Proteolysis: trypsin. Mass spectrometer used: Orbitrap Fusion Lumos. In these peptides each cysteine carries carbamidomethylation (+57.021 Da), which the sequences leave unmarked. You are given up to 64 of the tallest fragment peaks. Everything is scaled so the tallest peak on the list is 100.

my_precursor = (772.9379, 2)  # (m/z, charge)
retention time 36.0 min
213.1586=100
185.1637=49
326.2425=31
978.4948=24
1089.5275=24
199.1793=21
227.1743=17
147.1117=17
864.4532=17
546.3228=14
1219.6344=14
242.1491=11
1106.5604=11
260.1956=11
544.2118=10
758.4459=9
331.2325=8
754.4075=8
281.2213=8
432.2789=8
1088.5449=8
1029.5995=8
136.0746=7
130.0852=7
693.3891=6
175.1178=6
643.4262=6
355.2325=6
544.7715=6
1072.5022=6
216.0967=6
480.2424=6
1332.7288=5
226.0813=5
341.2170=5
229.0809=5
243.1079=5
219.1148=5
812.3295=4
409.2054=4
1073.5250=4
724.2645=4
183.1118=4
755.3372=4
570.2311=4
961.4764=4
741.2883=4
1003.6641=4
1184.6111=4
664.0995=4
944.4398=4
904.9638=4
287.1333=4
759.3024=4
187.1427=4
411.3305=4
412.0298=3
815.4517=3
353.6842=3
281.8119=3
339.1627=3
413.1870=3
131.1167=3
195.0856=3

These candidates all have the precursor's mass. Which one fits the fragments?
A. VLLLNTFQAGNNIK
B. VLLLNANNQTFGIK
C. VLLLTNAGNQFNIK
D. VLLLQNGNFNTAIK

D - VLLLQNGNFNTAIK.

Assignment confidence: very strong, 99%
Ions assigned: y1-NH3+ at 130.0852, y1+ at 147.1117, a2+ at 185.1637, int(LL-CO) at 199.1793, b2+ at 213.1586, int(NT) at 216.0967, int(LL) at 227.1743, int(LQ) at 242.1491, int(QN) at 243.1079, y2+ at 260.1956, int(NTA) at 287.1333, b3+ at 326.2425, y3+ at 331.2325, int(LLQ) at 355.2325, y4+ at 432.2789, y10-H2O++ at 544.7715, y5+ at 546.3228, y6+ at 693.3891, y8+ at 864.4532, y9-NH3+ at 961.4764, y9+ at 978.4948, y10-H2O+ at 1088.5449, y10-NH3+ at 1089.5275, y10+ at 1106.5604, y11+ at 1219.6344, y12+ at 1332.7288